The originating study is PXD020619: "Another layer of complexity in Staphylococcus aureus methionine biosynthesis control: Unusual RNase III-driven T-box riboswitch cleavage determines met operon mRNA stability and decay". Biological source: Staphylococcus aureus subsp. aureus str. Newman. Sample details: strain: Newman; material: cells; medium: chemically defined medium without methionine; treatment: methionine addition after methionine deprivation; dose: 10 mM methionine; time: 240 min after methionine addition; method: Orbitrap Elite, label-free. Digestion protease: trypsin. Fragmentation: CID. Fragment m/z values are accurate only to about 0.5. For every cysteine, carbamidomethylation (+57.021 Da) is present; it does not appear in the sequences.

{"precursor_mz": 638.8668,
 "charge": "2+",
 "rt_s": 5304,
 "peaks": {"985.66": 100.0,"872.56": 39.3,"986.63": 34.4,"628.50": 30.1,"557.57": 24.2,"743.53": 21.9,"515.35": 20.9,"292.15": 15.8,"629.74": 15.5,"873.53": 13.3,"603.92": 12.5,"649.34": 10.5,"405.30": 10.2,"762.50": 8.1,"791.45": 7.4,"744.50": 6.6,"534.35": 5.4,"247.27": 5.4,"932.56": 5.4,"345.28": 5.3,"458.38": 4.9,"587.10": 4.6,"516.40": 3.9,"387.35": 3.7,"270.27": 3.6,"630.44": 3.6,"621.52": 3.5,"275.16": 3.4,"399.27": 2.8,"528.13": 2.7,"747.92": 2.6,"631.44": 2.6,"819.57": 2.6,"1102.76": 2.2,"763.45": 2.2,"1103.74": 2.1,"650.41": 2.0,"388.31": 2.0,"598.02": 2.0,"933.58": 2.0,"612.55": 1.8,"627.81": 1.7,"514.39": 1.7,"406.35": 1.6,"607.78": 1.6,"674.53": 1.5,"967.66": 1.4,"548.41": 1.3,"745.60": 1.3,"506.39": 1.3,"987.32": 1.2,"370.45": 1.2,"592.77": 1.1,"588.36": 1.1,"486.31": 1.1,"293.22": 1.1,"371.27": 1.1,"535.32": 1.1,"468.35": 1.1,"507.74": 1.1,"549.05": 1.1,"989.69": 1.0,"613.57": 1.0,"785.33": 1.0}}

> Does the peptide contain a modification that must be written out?
No, none.

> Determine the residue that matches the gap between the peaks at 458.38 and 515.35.
The difference is 56.97, which corresponds to glycine (G), residue mass 57.02.

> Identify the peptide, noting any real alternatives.
YKLEDLGLGLR, 0.99

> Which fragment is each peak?
m/z 985.66: y9
m/z 872.56: y8
m/z 986.63: y9 isotope
m/z 628.50: y6
m/z 557.57: y10++
m/z 743.53: y7
m/z 515.35: y5
m/z 292.15: b2
m/z 873.53: y8 isotope
m/z 649.34: b5
m/z 405.30: b3
m/z 762.50: b6
m/z 791.45: a7
m/z 534.35: b4
m/z 932.56: b8
m/z 345.28: y3
m/z 458.38: y4
m/z 387.35: b3-H2O
m/z 270.27: y2-H2O
m/z 275.16: b2-NH3
m/z 819.57: b7
m/z 1102.76: b10
m/z 763.45: b6 isotope
m/z 650.41: b5 isotope
m/z 933.58: b8 isotope
m/z 406.35: b3 isotope
m/z 535.32: b4 isotope

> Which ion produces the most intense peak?
The ion at m/z 985.66 is y9, corresponding to the last 9 residues (LEDLGLGLR), charge 1+.

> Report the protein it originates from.
DNA-directed RNA polymerase subunit alpha (rpoA, A6QJ66), residues 301 to 311.

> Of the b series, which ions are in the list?
b2, b3, b4, b5, b6, b7, b8 and b10.